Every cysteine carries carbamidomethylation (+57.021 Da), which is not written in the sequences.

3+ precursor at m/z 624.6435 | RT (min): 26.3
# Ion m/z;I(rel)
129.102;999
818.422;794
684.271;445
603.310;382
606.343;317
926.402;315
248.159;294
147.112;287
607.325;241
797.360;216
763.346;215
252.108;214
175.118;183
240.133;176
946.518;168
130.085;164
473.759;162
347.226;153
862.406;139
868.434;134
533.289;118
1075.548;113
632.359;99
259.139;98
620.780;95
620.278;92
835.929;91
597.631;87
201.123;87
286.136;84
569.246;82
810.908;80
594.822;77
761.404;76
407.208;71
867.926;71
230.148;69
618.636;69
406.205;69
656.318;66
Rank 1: HNM[+15.9949]GIDIEKGEVADVTK
Assignment confidence: very strong
PTMs: oxidation on M3
Chemical formula: C78H130N22O29S
Explained intensity: 81%
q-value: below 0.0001
Protein match: T-complex protein 1 subunit beta (cct-2, P47207)
Taxon: Caenorhabditis elegans
Marked peaks:
129.10	y1-H2O
130.09	y1-NH3
147.11	y1
201.12	int VT
230.15	y2-H2O
248.16	y2
252.11	b2
286.14	int GID
347.23	y3
473.76	y9++
533.29	y5
569.25	b5
594.82	y11++
603.31	p-CH4SO+++
618.64	p-H2O+++
620.28	b6-CH4SO
620.78	b11++
632.36	y6
684.27	b6
761.40	y7
763.35	b14++
797.36	b7
810.91	y15++
818.42	y8
835.93	y16-CH4SO++
867.93	y16++
868.43	y16++ isotope
926.40	b8
946.52	y9
1075.55	y10

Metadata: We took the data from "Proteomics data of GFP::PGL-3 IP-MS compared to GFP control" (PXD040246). The material is from Caenorhabditis elegans. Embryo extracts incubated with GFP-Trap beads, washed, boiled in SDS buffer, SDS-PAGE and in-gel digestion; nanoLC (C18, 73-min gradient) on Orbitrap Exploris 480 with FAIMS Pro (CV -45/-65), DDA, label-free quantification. Sample conditions: material: embryos; treatment: heat stress (26 °C); extract: GFP-Trap immunoprecipitation. Digestion enzyme: trypsin. MS/MS on Orbitrap Exploris 480, fragmentation by HCD.